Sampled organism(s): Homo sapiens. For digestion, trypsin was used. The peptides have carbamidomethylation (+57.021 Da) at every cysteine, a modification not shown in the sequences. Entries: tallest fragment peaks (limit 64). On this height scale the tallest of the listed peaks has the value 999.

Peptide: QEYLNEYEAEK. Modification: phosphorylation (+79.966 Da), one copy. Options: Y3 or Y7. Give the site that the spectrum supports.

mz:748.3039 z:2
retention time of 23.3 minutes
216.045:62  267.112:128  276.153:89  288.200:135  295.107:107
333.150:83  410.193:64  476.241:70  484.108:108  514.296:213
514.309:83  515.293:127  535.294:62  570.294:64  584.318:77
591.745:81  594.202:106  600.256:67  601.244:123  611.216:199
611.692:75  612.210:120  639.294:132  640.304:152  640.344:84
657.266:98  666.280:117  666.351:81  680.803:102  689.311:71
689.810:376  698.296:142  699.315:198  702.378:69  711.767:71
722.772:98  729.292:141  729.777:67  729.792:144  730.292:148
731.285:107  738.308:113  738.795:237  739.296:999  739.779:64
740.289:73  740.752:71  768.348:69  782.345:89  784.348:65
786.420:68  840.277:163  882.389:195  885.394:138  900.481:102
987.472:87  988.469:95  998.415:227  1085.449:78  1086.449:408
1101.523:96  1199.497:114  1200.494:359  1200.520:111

The signal assigned to y5 at 639.294, y6 at 768.348 and y7 at 882.389 is compatible with Y3 and not with Y7. It sits on Y3: QEY(+79.97)LNEYEAEK.

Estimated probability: 99%
Peak identities:
216.045 → imm Y(ph)
276.153 → y2
476.241 → y4
484.108 → b3-NH3
639.294 → y5
699.315 → parent-H3PO4++
739.296 → parent-H2O++
739.779 → parent-NH3++
768.348 → y6
840.277 → b6-NH3
882.389 → y7